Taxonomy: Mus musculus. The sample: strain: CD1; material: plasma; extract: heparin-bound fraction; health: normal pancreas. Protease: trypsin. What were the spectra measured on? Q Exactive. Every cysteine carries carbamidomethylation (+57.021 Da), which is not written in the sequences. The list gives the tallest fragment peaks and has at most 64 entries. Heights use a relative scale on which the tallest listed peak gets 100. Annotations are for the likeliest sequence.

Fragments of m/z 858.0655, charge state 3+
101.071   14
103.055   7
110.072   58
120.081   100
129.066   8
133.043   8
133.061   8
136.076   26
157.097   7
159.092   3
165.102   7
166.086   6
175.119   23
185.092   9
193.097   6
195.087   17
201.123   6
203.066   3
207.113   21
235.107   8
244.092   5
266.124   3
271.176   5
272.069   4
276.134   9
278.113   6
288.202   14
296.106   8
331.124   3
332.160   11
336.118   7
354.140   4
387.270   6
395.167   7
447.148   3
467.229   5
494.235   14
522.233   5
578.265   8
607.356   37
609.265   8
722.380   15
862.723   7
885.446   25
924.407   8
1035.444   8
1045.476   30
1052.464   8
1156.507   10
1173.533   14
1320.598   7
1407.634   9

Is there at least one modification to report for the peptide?
No modifications to list.

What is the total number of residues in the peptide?
21 residues long.

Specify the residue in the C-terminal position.
Residue: arginine (R).

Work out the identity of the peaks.
y1 +R 175.119; y2 +L 288.202; y3 +V 387.270; y5 +GY 607.356; y6 +D 722.380; y7 +Y 885.446; y8 +C 1045.476; y9 +Q 1173.533; y10 +F 1320.598; y11 +S 1407.634; b2 +SP 185.092; b3 +F 332.160; b5 +YN 609.265; b8 +LSD 924.407; b9 +Q 1052.464; y2-17 271.176; y9-17 1156.507; y9-18(2+) 578.265; b9-17 1035.444; a2 157.097; internal LS 201.123; internal SD 203.066; internal SF-28 207.113; internal SF 235.107; internal DQ 244.092; internal FQ 276.134; internal YN 278.113; internal SDQ 331.124; internal YDG 336.118; internal PFYN 522.233; imm Q 101.071; imm F 120.081; imm C(cam) 133.043; imm Y 136.076

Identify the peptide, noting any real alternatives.
SPFYNLSDQISFQCYDGYVLR (99%)

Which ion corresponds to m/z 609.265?
m/z: 609.265 | Ion: b5 | Description: the first 5 residues (SPFYN), charge 1+

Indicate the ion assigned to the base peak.
Identity of m/z 120.081: imm F - the immonium ion of phenylalanine.

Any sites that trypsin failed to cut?
Zero.